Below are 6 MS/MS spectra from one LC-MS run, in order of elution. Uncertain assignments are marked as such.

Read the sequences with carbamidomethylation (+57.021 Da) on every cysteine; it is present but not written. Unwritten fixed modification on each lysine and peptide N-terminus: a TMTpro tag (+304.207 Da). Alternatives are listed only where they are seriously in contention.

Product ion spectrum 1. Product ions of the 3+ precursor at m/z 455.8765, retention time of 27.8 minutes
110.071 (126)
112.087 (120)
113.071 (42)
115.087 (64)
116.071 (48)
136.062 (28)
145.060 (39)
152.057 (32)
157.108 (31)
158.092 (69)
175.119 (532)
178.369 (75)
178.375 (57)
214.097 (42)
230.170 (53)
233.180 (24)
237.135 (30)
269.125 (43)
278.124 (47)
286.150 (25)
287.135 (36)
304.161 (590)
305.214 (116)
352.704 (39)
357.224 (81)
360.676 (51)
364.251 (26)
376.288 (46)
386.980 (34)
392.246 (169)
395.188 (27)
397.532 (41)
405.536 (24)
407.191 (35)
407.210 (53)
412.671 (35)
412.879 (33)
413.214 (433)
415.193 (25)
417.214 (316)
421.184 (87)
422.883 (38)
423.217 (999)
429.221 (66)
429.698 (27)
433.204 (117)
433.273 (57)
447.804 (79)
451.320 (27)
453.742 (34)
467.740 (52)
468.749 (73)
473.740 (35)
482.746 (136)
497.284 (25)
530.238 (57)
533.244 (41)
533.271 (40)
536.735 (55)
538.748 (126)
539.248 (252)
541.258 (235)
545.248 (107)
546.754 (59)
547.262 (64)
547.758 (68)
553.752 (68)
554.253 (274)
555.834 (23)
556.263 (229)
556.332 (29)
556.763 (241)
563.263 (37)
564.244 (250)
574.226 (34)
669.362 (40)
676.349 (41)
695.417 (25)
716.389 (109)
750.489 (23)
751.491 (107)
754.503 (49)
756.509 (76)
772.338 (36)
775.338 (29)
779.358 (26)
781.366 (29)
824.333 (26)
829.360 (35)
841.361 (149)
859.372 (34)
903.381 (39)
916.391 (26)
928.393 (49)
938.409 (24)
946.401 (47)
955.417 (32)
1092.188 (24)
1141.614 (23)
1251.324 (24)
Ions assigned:
immonium R-NH3: 112.087
y1-H2O: 157.108
y1-NH3: 158.092
y1: 175.119
y2-H2O: 286.150
y2-NH3: 287.135
y2: 304.161
cleaved tag: 305.214
b4-H3PO4 2+: 352.704
y5 2+: 360.676
a1: 364.251
b1: 392.246
y6-H3PO4 2+: 395.188
y3-H2O: 415.193
precursor-H3PO4 3+: 423.217
y3: 433.204
b6-H3PO4 2+: 482.746
b7-H3PO4 2+: 547.262
b7-H3PO4 2+ iso1: 547.758
y4: 564.244
b5-NH3: 916.391
Peptide: SSS[Phospho]RMEER (confidence 0.80) / SS[Phospho]SRMEER (confidence 0.15)

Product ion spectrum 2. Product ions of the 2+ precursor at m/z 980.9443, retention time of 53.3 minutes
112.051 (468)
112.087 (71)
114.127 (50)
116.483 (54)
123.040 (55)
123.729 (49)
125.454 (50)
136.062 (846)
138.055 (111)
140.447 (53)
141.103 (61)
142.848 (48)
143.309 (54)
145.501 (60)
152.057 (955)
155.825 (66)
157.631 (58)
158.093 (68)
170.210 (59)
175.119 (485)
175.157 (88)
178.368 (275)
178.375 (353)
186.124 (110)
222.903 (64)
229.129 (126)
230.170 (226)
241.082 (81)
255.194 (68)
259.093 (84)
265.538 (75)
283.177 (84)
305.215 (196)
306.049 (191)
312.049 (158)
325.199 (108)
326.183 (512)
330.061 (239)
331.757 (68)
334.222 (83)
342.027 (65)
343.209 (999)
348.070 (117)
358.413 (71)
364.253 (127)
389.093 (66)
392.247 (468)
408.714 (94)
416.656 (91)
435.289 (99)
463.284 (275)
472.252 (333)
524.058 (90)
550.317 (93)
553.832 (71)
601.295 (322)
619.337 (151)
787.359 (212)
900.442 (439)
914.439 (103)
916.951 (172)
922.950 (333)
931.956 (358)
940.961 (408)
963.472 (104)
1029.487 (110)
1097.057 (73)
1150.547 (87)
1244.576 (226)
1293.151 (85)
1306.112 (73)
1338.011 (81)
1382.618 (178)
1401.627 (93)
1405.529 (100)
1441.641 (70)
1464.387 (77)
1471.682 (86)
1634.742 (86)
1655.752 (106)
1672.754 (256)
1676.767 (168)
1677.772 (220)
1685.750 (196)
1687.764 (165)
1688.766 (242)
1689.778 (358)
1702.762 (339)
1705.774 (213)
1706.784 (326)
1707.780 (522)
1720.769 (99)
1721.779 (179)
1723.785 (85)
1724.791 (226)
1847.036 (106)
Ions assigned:
immonium R-NH3: 112.087
y1-NH3: 158.093
y1: 175.119
y2-NH3: 229.129
cleaved tag: 305.215
y3-H2O: 325.199
y3-NH3: 326.183
y3: 343.209
a1: 364.253
b1: 392.247
a2: 435.289
b2: 463.284
y4: 472.252
b3: 550.317
y5: 601.295
b4-H3PO4: 619.337
y7: 787.359
y8: 900.442
precursor-H3PO4 2+: 931.956
b7-H3PO4: 963.472
y9: 1029.487
y11: 1244.576
Peptide: SASS[Phospho]SQELGEEEPAR (confidence 0.98)

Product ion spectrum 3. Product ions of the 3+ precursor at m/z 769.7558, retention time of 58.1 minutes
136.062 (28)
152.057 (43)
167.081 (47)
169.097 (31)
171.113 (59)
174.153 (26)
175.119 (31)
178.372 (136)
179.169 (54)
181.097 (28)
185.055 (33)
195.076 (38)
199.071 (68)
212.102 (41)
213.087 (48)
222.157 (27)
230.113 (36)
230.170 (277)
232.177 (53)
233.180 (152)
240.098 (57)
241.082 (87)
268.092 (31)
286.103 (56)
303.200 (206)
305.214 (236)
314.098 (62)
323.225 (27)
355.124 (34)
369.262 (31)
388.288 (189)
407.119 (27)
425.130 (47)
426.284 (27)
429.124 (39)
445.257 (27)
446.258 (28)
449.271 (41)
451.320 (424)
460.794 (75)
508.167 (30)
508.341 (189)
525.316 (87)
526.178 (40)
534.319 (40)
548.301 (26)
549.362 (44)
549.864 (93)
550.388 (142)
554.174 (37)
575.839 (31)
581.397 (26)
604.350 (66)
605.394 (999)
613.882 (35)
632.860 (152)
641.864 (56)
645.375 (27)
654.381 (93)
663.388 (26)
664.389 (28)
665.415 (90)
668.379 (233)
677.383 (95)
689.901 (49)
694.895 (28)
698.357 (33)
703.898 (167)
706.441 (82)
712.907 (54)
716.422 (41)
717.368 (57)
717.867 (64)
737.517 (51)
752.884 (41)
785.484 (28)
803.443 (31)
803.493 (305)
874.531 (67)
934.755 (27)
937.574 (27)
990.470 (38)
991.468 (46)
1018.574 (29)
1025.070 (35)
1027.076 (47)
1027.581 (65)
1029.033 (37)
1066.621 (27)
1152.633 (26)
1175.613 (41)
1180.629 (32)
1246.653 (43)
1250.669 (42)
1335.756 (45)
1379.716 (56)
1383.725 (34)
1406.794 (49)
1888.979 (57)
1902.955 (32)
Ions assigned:
int(AP): 169.097
y3 2+: 303.200
cleaved tag: 305.214
b1 2+: 369.262
b2 2+: 426.284
y1: 451.320
b3-H3PO4 2+: 460.794
y2: 508.341
b4-H3PO4 2+: 525.316
b5-H3PO4 2+: 575.839
b6-H3PO4 2+: 604.350
y3: 605.394
b7-H3PO4 2+: 632.860
b8-H3PO4 2+: 668.379
b9-H3PO4 2+: 703.898
y4: 706.441
b8 2+: 717.368
b8 2+ iso1: 717.867
b1: 737.517
b9 2+: 752.884
y5-H2O: 785.484
y5: 803.493
y6: 874.531
b8-H3PO4: 1335.756
b9-H3PO4: 1406.794
Peptide: KNS[Phospho]ETGGAAPTPGK (confidence 0.95)

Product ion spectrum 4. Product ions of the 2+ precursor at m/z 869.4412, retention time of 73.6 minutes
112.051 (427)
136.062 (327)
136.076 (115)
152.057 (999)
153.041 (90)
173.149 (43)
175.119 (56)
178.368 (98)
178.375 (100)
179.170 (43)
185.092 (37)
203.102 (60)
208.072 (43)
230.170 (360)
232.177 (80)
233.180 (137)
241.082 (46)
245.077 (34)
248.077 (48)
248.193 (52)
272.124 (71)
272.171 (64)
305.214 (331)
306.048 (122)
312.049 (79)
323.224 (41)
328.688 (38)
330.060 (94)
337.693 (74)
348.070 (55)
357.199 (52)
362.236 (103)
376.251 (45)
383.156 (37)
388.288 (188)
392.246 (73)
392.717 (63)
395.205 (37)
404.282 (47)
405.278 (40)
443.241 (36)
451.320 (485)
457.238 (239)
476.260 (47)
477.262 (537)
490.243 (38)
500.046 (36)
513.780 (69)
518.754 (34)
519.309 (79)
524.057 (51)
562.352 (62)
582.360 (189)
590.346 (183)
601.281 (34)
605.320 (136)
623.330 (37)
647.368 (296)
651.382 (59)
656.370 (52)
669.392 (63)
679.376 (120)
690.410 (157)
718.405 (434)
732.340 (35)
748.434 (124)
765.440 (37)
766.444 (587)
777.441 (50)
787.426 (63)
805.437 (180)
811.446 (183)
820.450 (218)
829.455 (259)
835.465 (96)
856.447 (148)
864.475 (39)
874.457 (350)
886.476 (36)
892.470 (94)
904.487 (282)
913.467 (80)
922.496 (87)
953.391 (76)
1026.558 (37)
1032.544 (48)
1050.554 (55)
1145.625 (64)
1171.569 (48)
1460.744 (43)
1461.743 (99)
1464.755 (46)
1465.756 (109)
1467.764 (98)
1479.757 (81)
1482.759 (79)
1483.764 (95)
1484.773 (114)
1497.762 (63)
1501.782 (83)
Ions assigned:
cleaved tag: 305.214
b1: 362.236
y1: 451.320
b2: 477.262
a3: 562.352
y2: 582.360
b3: 590.346
b4: 647.368
y3-H2O: 651.382
y3: 669.392
a5: 690.410
b5: 718.405
y4-H2O: 748.434
y4: 766.444
a6: 777.441
b6-H2O: 787.426
b6: 805.437
precursor-H3PO4 2+: 820.450
y5-H3PO4: 835.465
b7-H3PO4: 874.457
y6-H3PO4: 922.496
y8-H3PO4: 1050.554
Peptide: GDLGASS[Phospho]PSMK (confidence 0.98)

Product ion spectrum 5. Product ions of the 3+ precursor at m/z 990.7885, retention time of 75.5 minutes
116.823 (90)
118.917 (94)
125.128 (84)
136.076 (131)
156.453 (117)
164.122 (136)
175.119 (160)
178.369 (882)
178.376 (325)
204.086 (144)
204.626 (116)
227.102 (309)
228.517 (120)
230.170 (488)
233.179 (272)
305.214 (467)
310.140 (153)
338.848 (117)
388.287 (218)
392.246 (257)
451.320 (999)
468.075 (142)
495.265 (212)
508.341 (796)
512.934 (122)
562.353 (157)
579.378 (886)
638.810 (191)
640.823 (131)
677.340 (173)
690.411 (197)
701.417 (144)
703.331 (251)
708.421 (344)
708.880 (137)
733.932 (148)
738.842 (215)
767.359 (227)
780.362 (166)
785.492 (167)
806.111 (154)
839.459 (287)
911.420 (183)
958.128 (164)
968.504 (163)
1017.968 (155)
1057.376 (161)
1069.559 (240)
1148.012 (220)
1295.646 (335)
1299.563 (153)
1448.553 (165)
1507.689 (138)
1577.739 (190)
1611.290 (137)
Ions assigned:
int(PE): 227.102
cleaved tag: 305.214
b1: 392.246
y1: 451.320
y2: 508.341
y3-NH3: 562.353
y3: 579.378
b9-H3PO4 2+: 638.810
b4-H3PO4: 677.340
y4-H2O: 690.411
b10-H3PO4 2+: 703.331
y4: 708.421
b11-H3PO4 2+: 738.842
y5: 839.459
precursor-H3PO4 3+: 958.128
y6: 968.504
y7: 1069.559
y9: 1295.646
b12-H3PO4: 1577.739
Peptide: STS[Phospho]DNREEAEATPETEMEAGK (confidence 0.65) / ST[Phospho]SDNREEAEATPETEMEAGK (confidence 0.25) / S[Phospho]TSDNREEAEATPETEMEAGK (confidence 0.05)

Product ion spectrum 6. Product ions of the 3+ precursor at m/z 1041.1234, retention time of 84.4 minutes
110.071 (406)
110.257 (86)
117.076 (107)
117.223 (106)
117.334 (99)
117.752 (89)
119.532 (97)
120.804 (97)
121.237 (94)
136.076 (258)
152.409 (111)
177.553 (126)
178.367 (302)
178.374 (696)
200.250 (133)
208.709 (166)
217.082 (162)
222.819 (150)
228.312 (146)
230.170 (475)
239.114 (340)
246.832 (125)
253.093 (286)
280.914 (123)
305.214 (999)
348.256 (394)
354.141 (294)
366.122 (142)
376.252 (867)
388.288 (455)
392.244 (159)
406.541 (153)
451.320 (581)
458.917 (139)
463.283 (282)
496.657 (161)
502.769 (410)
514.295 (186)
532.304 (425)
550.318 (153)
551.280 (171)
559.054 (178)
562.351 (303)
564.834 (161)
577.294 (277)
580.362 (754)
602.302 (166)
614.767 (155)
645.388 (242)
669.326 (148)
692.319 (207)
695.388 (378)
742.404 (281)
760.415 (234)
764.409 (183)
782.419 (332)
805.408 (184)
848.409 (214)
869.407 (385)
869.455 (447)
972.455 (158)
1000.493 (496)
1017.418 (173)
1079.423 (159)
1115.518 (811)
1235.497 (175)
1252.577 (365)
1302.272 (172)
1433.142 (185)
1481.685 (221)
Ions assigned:
immonium H: 110.071
int(TH): 239.114
int(HD): 253.093
cleaved tag: 305.214
a1: 348.256
int(THD): 354.141
b1: 376.252
y1: 451.320
b2: 463.283
b3-H3PO4: 532.304
y2-H2O: 562.351
y2: 580.362
b4-H3PO4: 645.388
y3: 695.388
b5-H3PO4: 760.415
y4-H2O: 764.409
y4: 782.419
y5: 869.455
y6: 1000.493
y7: 1115.518
y8: 1252.577
y10: 1481.685
Peptide: ASS[Phospho]IDS[Phospho]ASNTELQTHDMSSDEK (confidence 0.55) / ASS[Phospho]IDSAS[Phospho]NTELQTHDMSSDEK (confidence 0.15) / ASSIDS[Phospho]AS[Phospho]NTELQTHDMSSDEK (confidence 0.15) / ASSIDS[Phospho]ASNT[Phospho]ELQTHDMSSDEK (confidence 0.05)

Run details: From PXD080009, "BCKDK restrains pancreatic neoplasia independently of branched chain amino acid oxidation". The sample is from Mus musculus. Cleavage enzyme: trypsin. Spectra were acquired by HCD fragmentation; the instrument was Orbitrap Fusion Lumos.